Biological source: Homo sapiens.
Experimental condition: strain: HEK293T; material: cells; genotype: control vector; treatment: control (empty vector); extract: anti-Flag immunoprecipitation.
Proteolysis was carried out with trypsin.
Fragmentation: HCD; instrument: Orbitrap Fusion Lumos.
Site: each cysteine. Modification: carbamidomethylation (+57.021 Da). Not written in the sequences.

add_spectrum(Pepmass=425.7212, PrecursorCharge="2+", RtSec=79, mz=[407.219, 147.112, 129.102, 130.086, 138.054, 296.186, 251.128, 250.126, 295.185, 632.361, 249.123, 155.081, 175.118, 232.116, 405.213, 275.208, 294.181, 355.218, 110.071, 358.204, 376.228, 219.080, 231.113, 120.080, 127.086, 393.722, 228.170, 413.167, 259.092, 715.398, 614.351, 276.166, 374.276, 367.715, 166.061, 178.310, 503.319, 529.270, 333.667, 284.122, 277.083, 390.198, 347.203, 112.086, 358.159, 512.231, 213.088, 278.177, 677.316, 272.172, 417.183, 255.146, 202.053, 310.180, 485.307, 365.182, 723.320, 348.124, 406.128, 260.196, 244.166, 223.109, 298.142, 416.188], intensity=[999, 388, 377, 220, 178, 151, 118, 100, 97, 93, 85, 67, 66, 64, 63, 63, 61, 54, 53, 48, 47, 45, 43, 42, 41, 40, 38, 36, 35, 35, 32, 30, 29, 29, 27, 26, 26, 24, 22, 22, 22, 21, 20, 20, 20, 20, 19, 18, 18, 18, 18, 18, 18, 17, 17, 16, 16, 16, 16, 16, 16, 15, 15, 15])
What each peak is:
147.112	y1
374.276	y3
503.319	y4
632.361	y5
390.198	y6++
219.080	b2
348.124	b3
129.102	y1-H2O
130.086	y1-NH3
228.170	y2-H2O
485.307	y4-H2O
614.351	y5-H2O
715.398	y6-CH4SO
358.204	y6-CH4SO++
155.081	b2-CH4SO
284.122	b3-CH4SO
413.167	b4-CH4SO
393.722	prec-CH4SO++
Peptide candidates:
1. AM[+15.9949]EEKVK (high, 98%)
Monoisotopic mass: 849.4266 Da
Error: +1.5 ppm
Backbone bonds with an ion: 5 of 6
Order taken from the database: K5-V6